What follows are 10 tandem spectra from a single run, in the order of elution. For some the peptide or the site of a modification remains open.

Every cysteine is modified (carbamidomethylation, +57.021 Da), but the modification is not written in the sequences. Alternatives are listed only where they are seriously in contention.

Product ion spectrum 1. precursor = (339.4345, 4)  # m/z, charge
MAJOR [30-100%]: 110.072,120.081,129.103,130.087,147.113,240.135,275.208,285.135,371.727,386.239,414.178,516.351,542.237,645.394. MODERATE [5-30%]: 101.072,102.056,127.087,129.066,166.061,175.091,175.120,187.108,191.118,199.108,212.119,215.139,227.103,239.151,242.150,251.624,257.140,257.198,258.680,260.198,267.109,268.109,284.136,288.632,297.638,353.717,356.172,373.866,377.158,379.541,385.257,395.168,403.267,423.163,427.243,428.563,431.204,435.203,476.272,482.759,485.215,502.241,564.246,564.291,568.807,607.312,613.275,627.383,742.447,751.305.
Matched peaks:
- 147.113: y1 +K
- 275.208: y2 +K
- 403.267: y3 +Q
- 516.351: y4 +L
- 258.680: y4²⁺
- 645.394: y5 +E
- 742.447: y6 +P
- 371.727: y6²⁺
- 568.807: y9²⁺ +HEQ
- 379.541: y9³⁺
- 428.563: y10³⁺ +F
- 356.172: b3 +AFH
- 485.215: b4 +E
- 613.275: b5 +Q
- 129.103: y1-H2O
- 130.087: y1-NH3
- 257.198: y2-H2O
- 385.257: y3-H2O
- 386.239: y3-NH3
- 627.383: y5-H2O
- 427.243: y7-NH3²⁺
- 191.118: a2
- 377.158: internal HEQ-H2O
- 395.168: internal HEQ
- 414.178: internal FHE
- 542.237: internal FHEQ
- 101.072: Imm-Q
- 102.056: Imm-E
- 110.072: Imm-H
- 120.081: Imm-F
Sequence: AFHEQPELQKK
Probability correct: 0.99
Monoisotopic mass: 1353.7041 Da

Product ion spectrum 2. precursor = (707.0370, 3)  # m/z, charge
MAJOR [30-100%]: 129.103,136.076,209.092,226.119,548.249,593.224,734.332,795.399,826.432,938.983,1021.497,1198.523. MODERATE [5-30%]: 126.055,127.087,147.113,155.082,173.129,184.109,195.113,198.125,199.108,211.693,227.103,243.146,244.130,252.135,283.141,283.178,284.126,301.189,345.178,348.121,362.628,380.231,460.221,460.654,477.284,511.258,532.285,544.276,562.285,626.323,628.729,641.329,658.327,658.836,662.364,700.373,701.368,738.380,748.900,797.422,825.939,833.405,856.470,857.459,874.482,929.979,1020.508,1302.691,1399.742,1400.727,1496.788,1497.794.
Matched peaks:
- 147.113: y1 +K
- 544.276: y5
- 641.329: y6 +P
- 738.380: y7 +P
- 795.399: y8 +G
- 1020.508: y10 +PQ
- 1302.691: y13 +PGK
- 1399.742: y14 +P
- 700.373: y14²⁺
- 1496.788: y15 +P
- 748.900: y15²⁺
- 797.422: y16²⁺ +P
- 825.939: y17²⁺ +G
- 938.983: y19²⁺ +PQ(+0.98)
- 626.323: y19³⁺
- 243.146: b2 +NK
- 129.103: y1-H2O
- 244.130: y2-H2O
- 929.979: y19-H2O²⁺
- 226.119: b2-NH3
- 701.368: p-NH3³⁺
- 252.135: internal GPP
- 283.141: internal PQG
- 283.178: internal PGK
- 284.126: internal PQ(+0.98)G
- 380.231: internal PPGK
- 477.284: internal PPPGK
- 1497.794: y15 isotope
Sequence: NKPQ(+0.98)GPPPPGKPQGPPPQGDK
Probability correct: 0.98
Monoisotopic mass: 2118.0858 Da

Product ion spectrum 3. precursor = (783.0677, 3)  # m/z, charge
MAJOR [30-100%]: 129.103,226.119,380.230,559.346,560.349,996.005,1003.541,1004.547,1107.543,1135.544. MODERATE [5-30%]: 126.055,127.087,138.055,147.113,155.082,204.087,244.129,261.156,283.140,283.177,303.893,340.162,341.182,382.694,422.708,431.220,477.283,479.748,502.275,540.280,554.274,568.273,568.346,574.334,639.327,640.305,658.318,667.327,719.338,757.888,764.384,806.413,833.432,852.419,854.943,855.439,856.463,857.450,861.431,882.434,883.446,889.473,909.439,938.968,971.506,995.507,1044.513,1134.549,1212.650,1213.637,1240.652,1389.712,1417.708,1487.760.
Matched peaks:
- 147.113: y1 +K
- 261.156: y2 +N
- 658.318: y6
- 852.419: y8 +PP
- 909.439: y9 +G
- 1135.544: y11 +PQ(+0.98)
- 568.273: y11²⁺
- 1417.708: y14 +PGK
- 757.888: y15²⁺ +P
- 806.413: y16²⁺ +P
- 854.943: y17²⁺ +P
- 883.446: y18²⁺ +G
- 996.005: y20²⁺ +PQ
- 639.327: b7
- 833.432: b9 +PP
- 1212.650: b13
- 129.103: y1-H2O
- 244.129: y2-NH3
- 640.305: y6-H2O
- 938.968: y19-NH3²⁺
- 340.162: b4-NH3
- 283.140: b6-NH3²⁺
- 719.338: b8-NH3
- 283.177: internal PGK
- 380.230: internal PPGK
- 477.283: internal PPPGK
- 574.334: internal PPPPGK
- 855.439: y17²⁺ isotope
Sequence: GGNKPQGPPPPGKPQ(+0.98)GPPPQGDNK
Probability correct: 0.99
Monoisotopic mass: 2346.1717 Da

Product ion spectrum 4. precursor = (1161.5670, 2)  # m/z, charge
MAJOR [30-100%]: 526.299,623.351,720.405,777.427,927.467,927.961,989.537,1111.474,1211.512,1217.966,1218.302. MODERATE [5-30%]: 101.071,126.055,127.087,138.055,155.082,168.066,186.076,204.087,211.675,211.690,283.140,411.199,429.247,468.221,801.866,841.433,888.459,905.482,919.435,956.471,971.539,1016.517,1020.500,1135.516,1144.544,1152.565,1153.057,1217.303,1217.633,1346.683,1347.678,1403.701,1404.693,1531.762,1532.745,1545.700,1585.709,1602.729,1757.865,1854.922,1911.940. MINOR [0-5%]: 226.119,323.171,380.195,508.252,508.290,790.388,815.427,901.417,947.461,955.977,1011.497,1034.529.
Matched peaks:
- 429.247: y4
- 526.299: y5 +P
- 623.351: y6 +P
- 720.405: y7 +P
- 777.427: y8 +G
- 905.482: y9 +Q
- 1346.683: y13
- 1403.701: y14 +G
- 1532.745: y15 +Q(+0.98)
- 1757.865: y17 +PQ
- 1854.922: y18 +P
- 927.961: y18²⁺
- 1911.940: y19 +G
- 956.471: y19²⁺
- 1020.500: y20²⁺ +Q
- 155.082: b2 +GP
- 283.140: b3 +Q
- 411.199: b4 +Q
- 468.221: b5 +G
- 790.388: b8 +PPQ
- 919.435: b9 +Q(+0.98)
- 1545.700: b15
- 1602.729: b16 +G
- 888.459: y9-NH3
- 1016.517: y10-NH3
- 901.417: b9-H2O
- 1585.709: b16-NH3
- 127.087: a2
- 1152.565: p-H2O²⁺
- 1153.057: p-NH3²⁺
- 226.119: internal PQ
- 323.171: internal PPQ
- 380.195: internal QGPP
- 508.252: internal PQQGP
- 101.071: Imm-Q
- 1347.678: y13 isotope
- 1404.693: y14 isotope
Sequence: GPQQGPPQQ(+0.98)GGQQQQGPPPPQGK
Probability correct: 0.60
Other possibilities: GPQQGPPQQGGQQQ(+0.98)QGPPPPQGK (prob. 0.30); GPQQGPPQ(+0.98)QGGQQQQGPPPPQGK (prob. 0.05)

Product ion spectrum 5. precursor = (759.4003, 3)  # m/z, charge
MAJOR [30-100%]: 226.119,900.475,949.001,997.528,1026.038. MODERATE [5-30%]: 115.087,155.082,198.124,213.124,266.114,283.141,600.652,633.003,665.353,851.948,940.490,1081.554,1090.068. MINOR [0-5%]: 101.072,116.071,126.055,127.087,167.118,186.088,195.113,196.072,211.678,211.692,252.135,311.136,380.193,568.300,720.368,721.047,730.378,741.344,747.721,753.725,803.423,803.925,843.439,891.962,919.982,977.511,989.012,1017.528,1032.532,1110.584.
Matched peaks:
- 116.071: y1 +P
- 213.124: y2 +P
- 720.368: y7
- 1110.584: y10 +PHR
- 803.423: y15²⁺
- 851.948: y16²⁺ +P
- 900.475: y17²⁺ +P
- 949.001: y18²⁺ +P
- 997.528: y19²⁺ +P
- 665.353: y19³⁺
- 1026.038: y20²⁺ +G
- 1090.068: y21²⁺ +Q
- 226.119: b2 +PQ
- 283.141: b3 +G
- 380.193: b4 +P
- 1032.532: b20²⁺
- 195.113: y2-H2O
- 843.439: y16-NH3²⁺
- 891.962: y17-NH3²⁺
- 940.490: y18-NH3²⁺
- 989.012: y19-NH3²⁺
- 1017.528: y20-NH3²⁺
- 1081.554: y21-NH3²⁺
- 266.114: b3-NH3
- 198.124: a2
- 753.725: p-NH3³⁺
- 127.087: internal GP-CO
- 155.082: internal GP
- 186.088: internal QG
- 252.135: internal GPP
- 101.072: Imm-Q
- 803.925: y15²⁺ isotope
Sequence: PQGPPPPPQGGRPHRPPQGQPP
Probability correct: 0.99
Monoisotopic mass: 2275.1723 Da

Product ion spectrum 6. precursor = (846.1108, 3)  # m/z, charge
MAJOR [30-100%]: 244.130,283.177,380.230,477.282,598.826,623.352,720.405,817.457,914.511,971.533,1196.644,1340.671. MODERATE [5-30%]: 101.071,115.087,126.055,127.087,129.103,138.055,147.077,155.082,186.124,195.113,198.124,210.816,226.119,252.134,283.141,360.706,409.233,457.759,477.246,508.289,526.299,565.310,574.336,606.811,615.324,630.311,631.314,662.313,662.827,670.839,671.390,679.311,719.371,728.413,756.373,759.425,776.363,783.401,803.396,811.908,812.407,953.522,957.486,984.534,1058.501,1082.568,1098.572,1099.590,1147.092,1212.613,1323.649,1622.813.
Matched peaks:
- 526.299: y5
- 623.352: y6 +P
- 720.405: y7 +P
- 360.706: y7²⁺
- 817.457: y8 +P
- 409.233: y8²⁺
- 914.511: y9 +P
- 457.759: y9²⁺
- 971.533: y10 +G
- 155.082: b2 +PG
- 283.141: b3 +Q
- 508.289: b5 +PK
- 1212.613: b13
- 606.811: b13²⁺
- 1340.671: b14 +Q
- 670.839: b14²⁺
- 719.371: b15²⁺ +P
- 1147.092: b24²⁺
- 129.103: y1-H2O
- 1323.649: b14-NH3
- 127.087: a2
- 186.124: internal KG
- 195.113: internal PP
- 198.124: internal QP-CO
- 226.119: internal QP
- 252.134: internal PPG
- 283.177: internal PKG
- 380.230: internal PKGP
- 477.246: internal PPPGQ
- 477.282: internal PKGPP
- 565.310: internal PGQPKG
- 574.336: internal PKGPPP
- 101.071: Imm-Q
Sequence: PGQPKNGGQPPPGQPKGPPPPPGQPK
Probability correct: 0.90
Monoisotopic mass: 2535.3346 Da

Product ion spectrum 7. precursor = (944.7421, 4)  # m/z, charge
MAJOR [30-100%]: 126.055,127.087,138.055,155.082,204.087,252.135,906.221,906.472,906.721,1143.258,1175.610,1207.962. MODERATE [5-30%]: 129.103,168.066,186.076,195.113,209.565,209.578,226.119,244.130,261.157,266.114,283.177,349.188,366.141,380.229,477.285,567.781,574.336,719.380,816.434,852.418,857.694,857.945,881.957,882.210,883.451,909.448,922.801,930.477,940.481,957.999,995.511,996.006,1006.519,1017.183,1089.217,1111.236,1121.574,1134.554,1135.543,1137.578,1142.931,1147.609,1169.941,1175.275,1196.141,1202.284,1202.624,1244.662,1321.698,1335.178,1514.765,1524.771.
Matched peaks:
- 261.157: y2 +NK
- 852.418: y8
- 909.448: y9 +G
- 1134.554: y11 +PQ
- 567.781: y11²⁺
- 996.006: y20²⁺
- 1335.178: y27²⁺
- 922.801: y28³⁺ +P
- 1524.771: y31²⁺ +PQG
- 1143.258: y35³⁺
- 1175.610: y36³⁺ +P
- 881.957: y36⁴⁺
- 1207.962: y37³⁺ +P
- 906.221: y37⁴⁺
- 155.082: b2 +GP
- 252.135: b3 +P
- 349.188: b4 +P
- 1006.519: b21²⁺
- 1321.698: b28²⁺
- 129.103: y1-H2O
- 244.130: y2-NH3
- 127.087: a2
- 940.481: p-NH3⁴⁺
- 195.113: internal PP
- 226.119: internal PQ
- 283.177: internal PGK
- 380.229: internal PPGK
- 477.285: internal PPPGK
- 574.336: internal PPPPGK
- 882.210: y36⁴⁺ isotope
- 906.472: y37⁴⁺ isotope
- 906.721: y37⁴⁺ 2nd isotope
Sequence: GPPPPPGKPQGPPPQGGNKPQ(+0.98)GPPPPGKPQGPPPQGDNK
Probability correct: 0.25
Other possibilities: GPPPPPGKPQGPPPQGGN(+0.98)KPQGPPPPGKPQGPPPQGDNK (prob. 0.25); GPPPPPGKPQGPPPQ(+0.98)GGNKPQGPPPPGKPQGPPPQGDNK (prob. 0.20); GPPPPPGKPQGPPPQGGNKPQGPPPPGKPQ(+0.98)GPPPQGDNK (prob. 0.15)

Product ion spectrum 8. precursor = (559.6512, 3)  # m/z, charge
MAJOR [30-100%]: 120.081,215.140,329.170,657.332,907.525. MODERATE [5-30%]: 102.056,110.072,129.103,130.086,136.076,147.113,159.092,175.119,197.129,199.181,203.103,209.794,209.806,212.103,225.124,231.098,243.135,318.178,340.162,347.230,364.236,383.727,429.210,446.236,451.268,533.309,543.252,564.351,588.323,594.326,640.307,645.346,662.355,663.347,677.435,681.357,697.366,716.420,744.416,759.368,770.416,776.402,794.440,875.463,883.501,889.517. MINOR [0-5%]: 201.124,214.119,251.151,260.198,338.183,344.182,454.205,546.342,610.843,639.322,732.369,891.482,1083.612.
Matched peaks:
- 147.113: y1 +K
- 318.178: y3 +NG
- 446.236: y4 +Q
- 657.332: y6 +PN
- 329.170: y6²⁺
- 770.416: y7 +L
- 883.501: y8 +L
- 1083.612: y10 +SI
- 610.843: y11²⁺ +H
- 231.098: b2 +TE
- 344.182: b3 +I
- 594.326: b5 +IH
- 681.357: b6 +S
- 794.440: b7 +I
- 907.525: b8 +L
- 129.103: y1-H2O
- 130.086: y1-NH3
- 429.210: y4-NH3
- 543.252: y5-NH3
- 640.307: y6-NH3
- 533.309: y10-H2O²⁺
- 663.347: b6-H2O
- 889.517: b8-H2O
- 203.103: a2
- 201.124: internal SI
- 212.103: internal PN
- 215.140: internal EI-CO
- 225.124: internal EI-H2O
- 243.135: internal EI
- 251.151: internal IH
- 338.183: internal IHS
- 340.162: internal PNQ
- 364.236: internal IIH
- 451.268: internal IIHS
- 454.205: internal PNQN
- 102.056: Imm-E
- 110.072: Imm-H
Sequence: TEIIHSILLPNQNGK
Probability correct: 0.99
Monoisotopic mass: 1675.9257 Da

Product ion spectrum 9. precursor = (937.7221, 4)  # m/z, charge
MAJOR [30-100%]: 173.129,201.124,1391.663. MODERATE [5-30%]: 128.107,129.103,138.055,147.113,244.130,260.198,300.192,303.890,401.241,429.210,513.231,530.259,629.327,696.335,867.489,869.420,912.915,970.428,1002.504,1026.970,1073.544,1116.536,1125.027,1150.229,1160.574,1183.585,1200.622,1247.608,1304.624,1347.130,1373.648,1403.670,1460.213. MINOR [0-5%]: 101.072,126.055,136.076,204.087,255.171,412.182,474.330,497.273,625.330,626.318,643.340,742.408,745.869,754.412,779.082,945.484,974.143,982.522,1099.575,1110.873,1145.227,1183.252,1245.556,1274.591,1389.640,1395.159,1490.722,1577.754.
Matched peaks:
- 147.113: y1 +K
- 260.198: y2 +L
- 474.330: y4 +TI
- 945.484: y8
- 1002.504: y9 +G
- 1073.544: y10 +A
- 1160.574: y11 +S
- 1247.608: y12 +S
- 1304.624: y13 +G
- 1391.663: y14 +S
- 696.335: y14²⁺
- 1490.722: y15 +V
- 745.869: y15²⁺
- 1577.754: y16 +S
- 912.915: y18²⁺ +SC
- 970.428: y19²⁺ +D
- 1026.970: y20²⁺ +L
- 1125.027: y22²⁺ +PV
- 1347.130: y27²⁺
- 1403.670: y28²⁺ +L
- 1460.213: y29²⁺ +I
- 1116.536: y34³⁺
- 1150.229: y35³⁺ +T
- 1183.252: y36³⁺ +V
- 201.124: b2 +SI
- 300.192: b3 +V
- 401.241: b4 +T
- 129.103: y1-H2O
- 1373.648: y14-H2O
- 1395.159: y28-NH3²⁺
- 497.273: b6-H2O
- 173.129: a2
- 244.130: internal KD
Sequence: SIVTGGSNIILGSGKDPVLDSCSVSGSSAGSSCHTILK
Probability correct: 0.99
Monoisotopic mass: 3746.8455 Da

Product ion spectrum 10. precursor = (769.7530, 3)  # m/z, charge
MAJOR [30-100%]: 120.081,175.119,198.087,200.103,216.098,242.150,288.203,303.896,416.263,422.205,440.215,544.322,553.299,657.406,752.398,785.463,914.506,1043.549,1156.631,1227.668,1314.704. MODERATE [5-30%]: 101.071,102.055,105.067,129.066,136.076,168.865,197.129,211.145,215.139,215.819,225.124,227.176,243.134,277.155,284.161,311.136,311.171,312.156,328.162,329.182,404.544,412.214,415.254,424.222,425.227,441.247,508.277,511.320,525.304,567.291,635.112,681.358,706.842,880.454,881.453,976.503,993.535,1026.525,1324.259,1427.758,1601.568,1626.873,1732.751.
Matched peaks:
- 175.119: y1 +R
- 288.203: y2 +I
- 416.263: y3 +Q
- 544.322: y4 +Q
- 657.406: y5 +L
- 785.463: y6 +Q
- 914.506: y7 +E
- 1043.549: y8 +E
- 1156.631: y9 +L
- 1227.668: y10 +A
- 1314.704: y11 +S
- 1626.873: y14 +AQI
- 225.124: b2 +(-17.03)-QL
- 312.156: b3 +S
- 440.215: b4 +Q
- 553.299: b5 +I
- 681.358: b6 +Q
- 752.398: b7 +A
- 880.454: b8 +Q
- 993.535: b9 +I
- 1026.525: y8-NH3
- 422.205: b4-H2O
- 976.503: b9-NH3
- 197.129: a2
- 284.161: a3
- 525.304: a5
- 198.087: internal SQ-H2O
- 200.103: internal QA
- 215.139: internal LE-CO
- 216.098: internal SQ
- 242.150: internal QI
- 243.134: internal LE
- 311.171: internal LSQ-H2O
- 328.162: internal QAQ
- 329.182: internal LSQ
- 441.247: internal QIQA
- 101.071: Imm-Q
- 102.055: Imm-E
- 881.453: b8 isotope
Sequence: (-17.03)-QLSQIQAQISALEEQLQQIR
Probability correct: 0.99
Monoisotopic mass: 2306.2230 Da

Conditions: The sample comes from Homo sapiens. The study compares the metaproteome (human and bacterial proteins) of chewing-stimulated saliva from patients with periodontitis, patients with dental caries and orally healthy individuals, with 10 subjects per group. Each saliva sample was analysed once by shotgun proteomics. Recorded for this sample: material: stimulated saliva; extract: LysC and trypsin digest; method: nano-LC C18 reversed phase, Q Exactive HF, top12 DDA HCD. The method of fragmentation was HCD.